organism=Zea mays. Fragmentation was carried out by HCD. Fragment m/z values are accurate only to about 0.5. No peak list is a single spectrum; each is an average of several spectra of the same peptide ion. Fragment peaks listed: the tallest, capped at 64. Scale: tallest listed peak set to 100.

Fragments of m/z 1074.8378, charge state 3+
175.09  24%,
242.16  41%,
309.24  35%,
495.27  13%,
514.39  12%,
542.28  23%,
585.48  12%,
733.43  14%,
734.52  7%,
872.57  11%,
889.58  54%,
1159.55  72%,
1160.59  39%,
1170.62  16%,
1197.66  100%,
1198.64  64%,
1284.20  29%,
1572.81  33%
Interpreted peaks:
y1	175.09
b3	242.16
y4-H2O	585.48
b14(2+)	733.43
b8-H2O	872.57
y10	1159.55
y10+i	1160.59
b11	1197.66
b11+i	1198.64
y24(2+)	1284.20
Assignment: GPSIWDSFAHVPGNIAGNQN[+0.9840]GDVAVDQYHR (45%); else GPSIWDSFAHVPGNIAGNQNGDVAVDQ[+0.9840]YHR (5%)